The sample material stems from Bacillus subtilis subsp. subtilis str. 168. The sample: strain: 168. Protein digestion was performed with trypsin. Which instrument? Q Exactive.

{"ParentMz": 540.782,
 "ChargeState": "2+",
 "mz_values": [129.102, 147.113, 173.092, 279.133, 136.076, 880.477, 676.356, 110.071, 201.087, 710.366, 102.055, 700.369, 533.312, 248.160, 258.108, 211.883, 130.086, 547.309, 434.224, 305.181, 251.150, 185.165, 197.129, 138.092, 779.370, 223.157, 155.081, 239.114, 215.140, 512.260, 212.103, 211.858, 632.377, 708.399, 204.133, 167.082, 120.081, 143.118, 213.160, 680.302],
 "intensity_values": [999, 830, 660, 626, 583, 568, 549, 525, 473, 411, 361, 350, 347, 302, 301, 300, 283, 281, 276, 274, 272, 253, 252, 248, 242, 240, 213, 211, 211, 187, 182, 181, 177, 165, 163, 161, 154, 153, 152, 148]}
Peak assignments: {"y1-18": 129.10, "y1": 147.11, "a2": 173.09, "imm. Y": 136.08, "y8": 880.48, "b2": 201.09, "y6": 710.37, "imm. E": 102.06, "b7-18": 700.37, "y2": 248.16, "b3": 258.11, "y1-17": 130.09, "y5": 547.31, "y4": 434.22}
ID: AEGLYIADTK, 99%
Modified residues: none | Theoretical neutral mass: 1079.5499 Da | Bonds covered: 7 of 9 | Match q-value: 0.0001 | From protein: Putative metal-sulfur cluster biosynthesis proteins YuaD (yuaD, O32079) | Measured neutral mass: 1079.549 Da | Residues the ladder does not order: A1-E2, A7-D8